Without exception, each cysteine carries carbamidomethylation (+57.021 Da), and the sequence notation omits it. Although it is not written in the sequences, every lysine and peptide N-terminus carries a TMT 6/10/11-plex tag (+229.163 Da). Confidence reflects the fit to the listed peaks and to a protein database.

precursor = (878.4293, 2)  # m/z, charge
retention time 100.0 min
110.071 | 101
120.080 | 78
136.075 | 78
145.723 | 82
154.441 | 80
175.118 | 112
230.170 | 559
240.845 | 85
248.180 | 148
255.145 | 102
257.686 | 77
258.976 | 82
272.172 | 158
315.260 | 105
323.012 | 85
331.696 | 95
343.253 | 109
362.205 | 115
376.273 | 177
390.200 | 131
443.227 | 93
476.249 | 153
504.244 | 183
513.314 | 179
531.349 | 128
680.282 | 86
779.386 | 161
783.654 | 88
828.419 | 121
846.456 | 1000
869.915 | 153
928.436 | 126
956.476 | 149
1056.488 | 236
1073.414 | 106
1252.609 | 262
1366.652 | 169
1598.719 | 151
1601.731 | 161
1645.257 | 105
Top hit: CNPVQGAMYSFPR (confidence 99%)
Molecular formula: C74[13C]4H119N20[15N]O21S2; Precursor mass error: +0.3 ppm; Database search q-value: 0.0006; Measured neutral mass: 1754.844 Da; Order taken from the database: P3-V4, G6-A7, M8-F11
Matched peaks: Imm-F 120.080; Imm-Y 136.075; y(1) 175.118; cleaved tag 230.170; y(2)-NH3 255.145; y(2) 272.172; a(1) 362.205; b(1) 390.200; a(2) 476.249; b(2) 504.244; b(5) 828.419; parent-NH3 2+ 869.915; y(8) 928.436; b(7) 956.476; y(9) 1056.488; y(11) 1252.609; y(12) 1366.652

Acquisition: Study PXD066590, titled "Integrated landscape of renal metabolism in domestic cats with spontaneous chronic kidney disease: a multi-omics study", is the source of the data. The analysed material came from Felis catus. Sample details: material: kidney cortex. Protease: trypsin. The instrument in this experiment was Orbitrap Fusion Lumos.